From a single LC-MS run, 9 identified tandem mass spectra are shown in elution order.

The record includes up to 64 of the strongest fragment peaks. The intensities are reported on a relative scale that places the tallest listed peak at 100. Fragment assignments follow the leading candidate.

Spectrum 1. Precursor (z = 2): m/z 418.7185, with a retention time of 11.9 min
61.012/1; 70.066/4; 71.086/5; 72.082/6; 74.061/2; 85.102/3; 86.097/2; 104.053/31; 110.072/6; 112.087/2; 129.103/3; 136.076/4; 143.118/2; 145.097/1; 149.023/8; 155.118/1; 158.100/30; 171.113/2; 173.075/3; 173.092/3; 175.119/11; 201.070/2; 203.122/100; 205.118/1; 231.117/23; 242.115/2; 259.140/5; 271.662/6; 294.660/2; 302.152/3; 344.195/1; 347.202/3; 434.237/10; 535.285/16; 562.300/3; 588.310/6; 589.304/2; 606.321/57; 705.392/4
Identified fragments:
  175.119 y1 +R
  347.202 y3 +AT
  434.237 y4 +S
  535.285 y5 +T
  606.321 y6 +A
  705.392 y7 +V
  231.117 b2 +MV
  302.152 b3 +A
  259.140 y2-NH3
  588.310 y6-H2O
  294.660 y6-H2O^2
  344.195 y7-H2O^2
  203.122 a2
  143.118 int(VA-CO)
  145.097 int(AT-CO)
  171.113 int(VA)
  173.092 int(AT)
  72.082 imm. V
  74.061 imm. T
  104.053 imm. M
  112.087 imm. R-NH3
Sequence: MVATSATR
Est. probability: 99%
Modifications: none
Chemical formula: C33H61N11O12S
Explained intensity: 77%
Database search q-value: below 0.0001
Protein: Guanosine pentaphosphatase, also has exopolyphosphatase activity (gppA, Q0RCH1)

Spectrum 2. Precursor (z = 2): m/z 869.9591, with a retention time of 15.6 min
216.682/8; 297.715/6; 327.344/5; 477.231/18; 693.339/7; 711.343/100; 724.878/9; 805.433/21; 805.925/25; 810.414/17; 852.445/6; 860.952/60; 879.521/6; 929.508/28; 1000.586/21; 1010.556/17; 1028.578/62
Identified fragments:
  477.231 y5
  711.343 y7 +PH
  810.414 y8 +V
  805.433 y15^2
  929.508 b8
  1028.578 b9 +V
  724.878 b13^2
  693.339 y7-H2O
  1010.556 b9-H2O
  1000.586 a9
  860.952 precursor-H2O^2
Sequence: EVRDTSLKVPHGESGK
Est. probability: 90%
Modifications: none
Chemical formula: C73H123N23O26
Explained intensity: 87%
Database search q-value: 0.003
Protein: DNA-directed RNA polymerase subunit beta (rpoB, Q0RRT0)

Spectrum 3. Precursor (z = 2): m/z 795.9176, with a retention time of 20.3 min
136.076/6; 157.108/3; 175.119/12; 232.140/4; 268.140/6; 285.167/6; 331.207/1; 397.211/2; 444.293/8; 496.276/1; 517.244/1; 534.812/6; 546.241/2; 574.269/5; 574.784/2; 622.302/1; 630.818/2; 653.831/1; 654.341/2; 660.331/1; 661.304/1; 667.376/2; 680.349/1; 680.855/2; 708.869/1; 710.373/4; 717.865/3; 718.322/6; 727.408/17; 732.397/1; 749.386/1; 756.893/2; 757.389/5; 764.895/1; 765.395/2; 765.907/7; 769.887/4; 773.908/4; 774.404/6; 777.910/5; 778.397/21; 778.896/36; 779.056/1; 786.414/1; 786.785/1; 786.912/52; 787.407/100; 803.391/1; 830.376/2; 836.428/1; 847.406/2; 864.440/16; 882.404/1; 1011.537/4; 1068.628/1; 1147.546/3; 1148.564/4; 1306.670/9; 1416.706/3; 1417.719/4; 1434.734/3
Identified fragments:
  175.119 y1 +R
  232.140 y2 +G
  331.207 y3 +V
  444.293 y4 +L
  727.408 y7 +PGE
  1011.537 y9 +FH
  1306.670 y12 +GTH
  653.831 y12^2
  285.167 b2 +QR
  864.440 b7
  1147.546 b10 +PGE
  574.269 b10^2
  630.818 b11^2 +L
  680.349 b12^2 +V
  1416.706 b13 +G
  708.869 b13^2
  157.108 y1-H2O
  710.373 y7-NH3
  268.140 b2-NH3
  847.406 b7-NH3
  622.302 b11-NH3^2
  836.428 a7
  786.912 precursor-H2O^2
  787.407 precursor-NH3^2
  397.211 int(PGEL)
  496.276 int(PGELV)
  680.855 b12^2 M+1
  1417.719 b13 M+1
Sequence: QRGTHFHPGELVGR
Est. probability: 98%
Modifications: none
Chemical formula: C69H107N25O19
Explained intensity: 66%
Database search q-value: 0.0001
Protein: Large ribosomal subunit protein bL27 (rpmA, Q0RPF7)

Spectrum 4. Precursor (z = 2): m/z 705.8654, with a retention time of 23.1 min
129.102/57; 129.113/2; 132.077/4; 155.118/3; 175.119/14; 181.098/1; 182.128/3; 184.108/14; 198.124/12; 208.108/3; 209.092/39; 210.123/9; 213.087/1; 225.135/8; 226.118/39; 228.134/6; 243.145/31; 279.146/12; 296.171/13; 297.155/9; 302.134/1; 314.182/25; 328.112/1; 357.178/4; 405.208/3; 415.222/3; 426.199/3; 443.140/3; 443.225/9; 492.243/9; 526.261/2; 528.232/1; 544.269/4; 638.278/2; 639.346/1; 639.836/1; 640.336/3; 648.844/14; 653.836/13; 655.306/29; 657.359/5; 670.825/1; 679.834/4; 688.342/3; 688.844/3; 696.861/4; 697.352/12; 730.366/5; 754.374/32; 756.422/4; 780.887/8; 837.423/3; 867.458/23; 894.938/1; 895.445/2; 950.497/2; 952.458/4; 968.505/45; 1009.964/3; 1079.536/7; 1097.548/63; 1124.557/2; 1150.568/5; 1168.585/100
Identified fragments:
  175.119 y1 +R
  405.208 y3 +TE
  492.243 y4 +S
  655.306 y5 +Y
  754.374 y6 +V
  867.458 y7 +L
  968.505 y8 +T
  1097.548 y9 +E
  1168.585 y10 +A
  648.844 y11^2 +K
  243.145 b2 +NK
  314.182 b3 +A
  443.225 b4 +E
  544.269 b5 +T
  657.359 b6 +L
  756.422 b7 +V
  638.278 y5-NH3
  950.497 y8-H2O
  1079.536 y9-H2O
  1150.568 y10-H2O
  639.836 y11-H2O^2
  225.135 b2-H2O
  226.118 b2-NH3
  296.171 b3-H2O
  297.155 b3-NH3
  426.199 b4-NH3
  526.261 b5-H2O
  639.346 b6-H2O
  640.336 b6-NH3
  696.861 precursor-H2O^2
  697.352 precursor-NH3^2
  302.134 int(AET)
  415.222 int(AETL)
  129.113 imm. R
Sequence: NKAETLVYSTER
Est. probability: 99%
Modifications: none
Chemical formula: C60H99N17O22
Explained intensity: 70%
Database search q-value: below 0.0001
Protein: Chaperone protein DnaK (dnaK, Q0RBC4)

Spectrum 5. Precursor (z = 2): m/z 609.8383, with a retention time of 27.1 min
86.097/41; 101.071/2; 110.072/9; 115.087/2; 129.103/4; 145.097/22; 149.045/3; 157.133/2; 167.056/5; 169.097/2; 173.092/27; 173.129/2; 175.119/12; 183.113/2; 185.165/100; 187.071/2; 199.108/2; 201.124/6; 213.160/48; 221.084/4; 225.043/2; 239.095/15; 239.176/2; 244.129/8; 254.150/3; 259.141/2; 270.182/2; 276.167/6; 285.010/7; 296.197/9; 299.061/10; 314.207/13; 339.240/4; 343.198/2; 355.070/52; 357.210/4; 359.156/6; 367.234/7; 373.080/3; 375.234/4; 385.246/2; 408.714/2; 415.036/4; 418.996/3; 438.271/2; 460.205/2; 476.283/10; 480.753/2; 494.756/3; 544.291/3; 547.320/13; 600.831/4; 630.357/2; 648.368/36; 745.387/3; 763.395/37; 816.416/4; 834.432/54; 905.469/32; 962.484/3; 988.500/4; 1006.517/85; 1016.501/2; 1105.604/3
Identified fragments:
  175.119 y1 +R
  276.167 y2 +T
  375.234 y3 +V
  476.283 y4 +T
  547.320 y5 +A
  648.368 y6 +T
  763.395 y7 +D
  834.432 y8 +A
  905.469 y9 +A
  1006.517 y10 +T
  213.160 b2 +LV
  314.207 b3 +T
  385.246 b4 +A
  259.141 y2-NH3
  630.357 y6-H2O
  745.387 y7-H2O
  816.416 y8-H2O
  408.714 y8-H2O^2
  988.500 y10-H2O
  494.756 y10-H2O^2
  544.291 y11-H2O^2
  296.197 b3-H2O
  367.234 b4-H2O
  438.271 b5-H2O
  185.165 a2
  600.831 precursor-H2O^2
  145.097 int(TA-CO)
  173.092 int(TA)
  173.129 int(VT-CO)
  183.113 int(VT-H2O)
  187.071 int(AD)
  201.124 int(VT)
  244.129 int(TAA)
  343.198 int(VTAA)
  359.156 int(TAAD)
  86.097 imm. L/I
Sequence: LVTAADTATVTR
Est. probability: 99%
Modifications: none
Chemical formula: C51H91N15O19
Explained intensity: 80%
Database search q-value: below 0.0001
Protein: Zinc-binding NADP-dependent dehydrogenase (FRAAL4847, Q0RGA1)

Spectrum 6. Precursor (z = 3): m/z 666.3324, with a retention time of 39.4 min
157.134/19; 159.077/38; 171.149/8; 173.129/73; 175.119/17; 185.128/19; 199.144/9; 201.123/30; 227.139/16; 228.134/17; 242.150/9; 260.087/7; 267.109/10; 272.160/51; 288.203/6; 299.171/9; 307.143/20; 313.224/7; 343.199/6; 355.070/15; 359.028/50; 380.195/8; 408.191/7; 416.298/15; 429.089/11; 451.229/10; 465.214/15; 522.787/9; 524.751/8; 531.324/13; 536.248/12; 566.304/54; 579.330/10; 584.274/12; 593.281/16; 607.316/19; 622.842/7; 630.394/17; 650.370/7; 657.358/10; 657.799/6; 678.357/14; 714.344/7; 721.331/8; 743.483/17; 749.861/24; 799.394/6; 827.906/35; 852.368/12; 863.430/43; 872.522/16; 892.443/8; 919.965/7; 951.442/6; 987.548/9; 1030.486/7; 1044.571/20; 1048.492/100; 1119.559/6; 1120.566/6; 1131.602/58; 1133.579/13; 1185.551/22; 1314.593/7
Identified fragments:
  307.143 y2 +C[+57.0215]K
  408.191 y3 +T
  465.214 y4 +G
  536.248 y5 +A
  721.331 y7 +NA
  852.368 y8 +M
  951.442 y9 +V
  1048.492 y10 +P
  524.751 y10^2
  1185.551 y11 +H
  593.281 y11^2
  1314.593 y12 +E
  657.799 y12^2
  714.344 y13^2 +L
  749.861 y14^2 +A
  799.394 y15^2 +V
  827.906 y16^2 +G
  863.430 y17^2 +A
  919.965 y18^2 +L
  159.077 b2 +SA
  272.160 b3 +L
  343.199 b4 +A
  1030.486 y10-H2O
  584.274 y11-H2O^2
  157.134 int(AL-CO)
  185.128 int(AL)
  228.134 int(AGV)
  242.150 int(LAG)
  267.109 int(EH)
  299.171 int(AGVA)
  380.195 int(LEH)
  451.229 int(ALEH)
Sequence: SALAGVALEHPVMNAAGTC[+57.0215]K
Est. probability: 90%
Modifications: carbamidomethylation on C19
Chemical formula: C84H141N25O27S2
Explained intensity: 50%
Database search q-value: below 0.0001
Protein: Dihydroorotate dehydrogenase A (Dihydroorotate oxidase A) (DHOdehase A) (DHODase A) (DHOD A) (FRAAL1902, Q0RPH9)
Further peaks fit a co-eluting peptide: SLSGDELVDKLR [z=2] - y1 175.119, b2 201.123, y2 288.203, y3 416.298, y4 531.324, y5 630.394, y6 743.483, y7 872.522, y8 987.548, y9 1044.571, y10 1131.602

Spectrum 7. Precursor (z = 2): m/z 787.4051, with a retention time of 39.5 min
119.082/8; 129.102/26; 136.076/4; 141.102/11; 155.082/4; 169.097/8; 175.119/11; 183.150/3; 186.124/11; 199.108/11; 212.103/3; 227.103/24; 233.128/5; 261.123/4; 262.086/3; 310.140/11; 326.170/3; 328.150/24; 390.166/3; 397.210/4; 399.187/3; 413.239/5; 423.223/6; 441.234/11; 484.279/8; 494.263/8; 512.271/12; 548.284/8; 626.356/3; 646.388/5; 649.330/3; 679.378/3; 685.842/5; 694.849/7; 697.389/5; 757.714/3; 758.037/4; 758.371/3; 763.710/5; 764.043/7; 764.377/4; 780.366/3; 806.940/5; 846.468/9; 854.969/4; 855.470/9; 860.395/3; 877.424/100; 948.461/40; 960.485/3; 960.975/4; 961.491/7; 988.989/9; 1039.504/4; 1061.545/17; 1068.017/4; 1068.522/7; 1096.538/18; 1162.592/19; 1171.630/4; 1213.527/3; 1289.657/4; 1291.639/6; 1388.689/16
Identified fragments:
  175.119 y1 +R
  548.284 y4 +PFE
  649.330 y5 +T
  780.366 y6 +M
  877.424 y7 +P
  948.461 y8 +A
  1061.545 y9 +L
  1162.592 y10 +T
  1291.639 y11 +E
  1388.689 y12 +P
  694.849 y12^2
  186.124 b2 +GK
  626.356 b6
  697.389 b7 +A
  860.395 y7-NH3
  685.842 y12-H2O^2
  169.097 b2-NH3
  679.378 b7-H2O
  199.108 int(TP)
  227.103 int(PE)
  310.140 int(PET-H2O)
  328.150 int(PET)
  441.234 int(PETL)
  512.271 int(PETLA)
Sequence: GKPETLAPMTPFER
Est. probability: 99%
Modifications: none
Chemical formula: C70H112N18O21S
Explained intensity: 60%
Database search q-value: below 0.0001
Protein: R3H domain-containing protein (FRAAL6880, Q0RAN8)
Further peaks fit a co-eluting peptide: APGGTGGGGEREYPLDAETTVIGR [z=3] - y6 646.388, y8 846.468, y9 961.491, y11 1171.630

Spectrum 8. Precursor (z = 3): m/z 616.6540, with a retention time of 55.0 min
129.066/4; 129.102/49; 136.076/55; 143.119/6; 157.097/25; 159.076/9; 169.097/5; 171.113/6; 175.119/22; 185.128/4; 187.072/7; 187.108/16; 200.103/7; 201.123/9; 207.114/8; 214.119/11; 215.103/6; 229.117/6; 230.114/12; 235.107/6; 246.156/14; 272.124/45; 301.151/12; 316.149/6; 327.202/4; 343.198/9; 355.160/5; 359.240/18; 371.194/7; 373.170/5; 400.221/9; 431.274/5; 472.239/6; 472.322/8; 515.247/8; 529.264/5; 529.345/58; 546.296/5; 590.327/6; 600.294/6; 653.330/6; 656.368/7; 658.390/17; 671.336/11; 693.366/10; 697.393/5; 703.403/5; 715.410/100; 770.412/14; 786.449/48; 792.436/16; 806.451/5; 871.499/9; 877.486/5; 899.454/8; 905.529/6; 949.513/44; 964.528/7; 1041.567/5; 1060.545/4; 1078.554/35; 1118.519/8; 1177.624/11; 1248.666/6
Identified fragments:
  175.119 y1 +R
  246.156 y2 +A
  359.240 y3 +L
  472.322 y4 +L
  529.345 y5 +G
  658.390 y6 +E
  715.410 y7 +G
  786.449 y8 +A
  949.513 y9 +Y
  1078.554 y10 +E
  1177.624 y11 +V
  1248.666 y12 +A
  157.097 b2 +GV
  272.124 b3 +D
  371.194 b4 +V
  472.239 b5 +T
  529.264 b6 +G
  600.294 b7 +A
  671.336 b8 +A
  770.412 b9 +V
  899.454 b10 +E
  697.393 y7-H2O
  1060.545 y10-H2O
  653.330 b8-H2O
  129.102 a2
  343.198 a4
  129.066 int(GA)
  143.119 int(AV-CO)
  159.076 int(TG)
  171.113 int(AV)
  185.128 int(LA)
  187.072 int(GE)
  187.108 int(VD-CO)
  200.103 int(GAA)
  201.123 int(VT)
  207.114 int(YA-CO)
  215.103 int(VD)
  229.117 int(VE)
  230.114 int(TGA)
  235.107 int(YA)
  301.151 int(TGAA)
  316.149 int(DVT)
  373.170 int(DVTG)
  136.076 imm. Y
Sequence: GVDVTGAAVEYAGEGLLAR
Est. probability: 99%
Modifications: none
Chemical formula: C80H130N22O28
Explained intensity: 84%
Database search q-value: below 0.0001
Protein: Peptide deformylase (def, Q0RM09)
Further peaks fit a co-eluting peptide: RTGLLDNLSALFDAGRK [z=3] - y4 431.274, y5 546.296, y6 693.366, y7 806.451, y8 877.486, y9 964.528, b10 1041.567

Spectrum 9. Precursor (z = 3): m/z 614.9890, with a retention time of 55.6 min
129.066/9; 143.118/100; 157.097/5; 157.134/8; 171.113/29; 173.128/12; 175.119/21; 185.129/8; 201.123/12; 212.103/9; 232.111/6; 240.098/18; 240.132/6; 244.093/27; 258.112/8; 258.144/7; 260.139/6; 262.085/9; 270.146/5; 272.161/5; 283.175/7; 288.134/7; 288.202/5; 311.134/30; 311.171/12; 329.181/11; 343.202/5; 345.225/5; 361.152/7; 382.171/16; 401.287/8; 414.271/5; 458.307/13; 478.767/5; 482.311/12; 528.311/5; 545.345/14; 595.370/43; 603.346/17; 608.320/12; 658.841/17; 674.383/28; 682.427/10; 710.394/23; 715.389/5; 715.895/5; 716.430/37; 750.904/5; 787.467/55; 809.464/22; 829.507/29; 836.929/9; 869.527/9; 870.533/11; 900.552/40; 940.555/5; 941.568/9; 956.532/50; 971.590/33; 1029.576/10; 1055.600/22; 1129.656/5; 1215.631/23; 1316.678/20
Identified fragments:
  175.119 y1 +R
  288.202 y2 +L
  401.287 y3 +L
  458.307 y4 +G
  595.370 y5 +H
  710.394 y6 +D
  809.464 y7 +V
  956.532 y8 +F
  478.767 y8^2
  1055.600 y9 +V
  1215.631 y10 +C[+57.0215]
  608.320 y10^2
  1316.678 y11 +T
  658.841 y11^2
  715.389 y12^2 +L
  750.904 y13^2 +A
  836.929 y15^2 +GD
  171.113 b2 +AV
  143.118 a2
  157.097 int(VG)
  157.134 int(AL-CO)
  185.129 int(AL)
  244.093 int(GDA)
  262.085 int(TC[+57.0215])
  361.152 int(TC[+57.0215]V)
  715.895 y12^2 M+1
Sequence: AVGDALTC[+57.0215]VFVDHGLLR
Est. probability: 99%
Modifications: carbamidomethylation on C8
Chemical formula: C81H131N23O24S
Explained intensity: 48%
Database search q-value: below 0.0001
Protein: GMP synthase [glutamine-hydrolyzing] (guaA, Q0RRK6)

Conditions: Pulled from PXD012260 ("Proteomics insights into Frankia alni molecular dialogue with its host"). The biological material was derived from Frankia alni ACN14a. Sample details: strain: ACN14a. The peptides come from proteins digested with trypsin. Instrument for these spectra: Q Exactive.